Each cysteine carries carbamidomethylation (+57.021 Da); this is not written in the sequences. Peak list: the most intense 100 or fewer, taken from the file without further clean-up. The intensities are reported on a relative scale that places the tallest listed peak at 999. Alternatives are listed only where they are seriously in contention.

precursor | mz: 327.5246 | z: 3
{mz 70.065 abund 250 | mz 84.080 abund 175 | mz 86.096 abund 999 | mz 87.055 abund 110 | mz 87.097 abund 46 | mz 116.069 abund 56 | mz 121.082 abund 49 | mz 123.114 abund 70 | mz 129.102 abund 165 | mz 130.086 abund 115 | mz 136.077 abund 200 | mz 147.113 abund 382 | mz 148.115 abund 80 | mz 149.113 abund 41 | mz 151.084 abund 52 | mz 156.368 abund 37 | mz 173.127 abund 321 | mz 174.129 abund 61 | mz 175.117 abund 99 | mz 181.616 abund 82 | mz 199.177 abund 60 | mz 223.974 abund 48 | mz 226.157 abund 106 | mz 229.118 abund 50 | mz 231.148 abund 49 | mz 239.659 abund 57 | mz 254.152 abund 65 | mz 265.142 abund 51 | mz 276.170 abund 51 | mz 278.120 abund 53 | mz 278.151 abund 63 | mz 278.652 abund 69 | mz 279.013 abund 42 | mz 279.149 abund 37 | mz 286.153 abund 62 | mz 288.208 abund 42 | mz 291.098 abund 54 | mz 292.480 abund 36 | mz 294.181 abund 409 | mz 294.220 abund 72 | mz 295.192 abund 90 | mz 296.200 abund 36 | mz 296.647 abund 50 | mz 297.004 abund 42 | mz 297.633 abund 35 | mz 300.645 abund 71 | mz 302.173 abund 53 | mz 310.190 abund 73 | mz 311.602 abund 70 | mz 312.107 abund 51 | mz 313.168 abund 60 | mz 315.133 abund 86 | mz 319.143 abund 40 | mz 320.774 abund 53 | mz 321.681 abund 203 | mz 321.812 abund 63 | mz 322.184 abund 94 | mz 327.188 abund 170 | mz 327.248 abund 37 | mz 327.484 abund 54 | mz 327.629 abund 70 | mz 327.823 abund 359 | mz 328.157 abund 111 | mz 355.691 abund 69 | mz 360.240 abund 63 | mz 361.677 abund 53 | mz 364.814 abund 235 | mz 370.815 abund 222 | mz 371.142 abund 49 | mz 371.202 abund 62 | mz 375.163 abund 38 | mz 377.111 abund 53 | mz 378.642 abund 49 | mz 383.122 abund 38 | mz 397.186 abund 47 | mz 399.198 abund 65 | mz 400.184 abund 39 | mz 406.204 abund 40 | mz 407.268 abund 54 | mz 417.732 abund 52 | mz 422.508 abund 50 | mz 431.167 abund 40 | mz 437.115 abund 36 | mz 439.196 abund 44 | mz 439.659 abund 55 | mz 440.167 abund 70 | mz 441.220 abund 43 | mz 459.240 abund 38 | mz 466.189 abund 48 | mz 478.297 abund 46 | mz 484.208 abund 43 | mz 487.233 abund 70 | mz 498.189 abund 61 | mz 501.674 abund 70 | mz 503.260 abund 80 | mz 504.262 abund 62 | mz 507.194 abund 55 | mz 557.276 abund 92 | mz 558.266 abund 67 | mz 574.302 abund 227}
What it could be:
* KPYNALFK 99%
PTMs: none
Formula: C48H73N11O11
Theoretical neutral mass: 979.5491 Da
Error: +2.9 ppm
Protein: Sulfatase (yidJ, I3R1T9)
Position in protein: 157-164
Residues the ladder does not order: K1-P2, Y3-N4
Peak annotations:
imm(L/I): 86.096
y(2): 294.181
y(1): 147.113
imm(P): 70.065
b(5): 574.302
imm(Y): 136.077
imm(K-17): 84.080
y(1)-18: 129.102
y(1)-17: 130.086
imm(N): 87.055
b(2): 226.157
b(5)-17: 557.276
b(4): 503.260
y(1) isotope: 148.115
b(5)-18^2: 278.652
b(3)-18: 371.202
y(4)^2: 239.659
y(3): 407.268
b(7)^2: 417.732
y(2)-18: 276.170
y(4): 478.297

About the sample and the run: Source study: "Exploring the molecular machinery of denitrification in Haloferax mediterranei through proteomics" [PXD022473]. The sample derives from Haloferax mediterranei ATCC 33500. Conditions of this sample: strain: R-4 (ATCC 33500); material: membrane fraction (detergent micelles); genotype: wild type; treatment: anaerobic with 50 mM nitrate (denitrifying); time: 6 days anaerobic incubation; medium: 20% salt water with 0.5% yeast extract; extract: Triton X-100 solubilised membrane proteins; method: reversed-phase peptide LC, positive ESI QTOF, Auto MS/MS. The digestion used trypsin. How were the ions fragmented? By CID.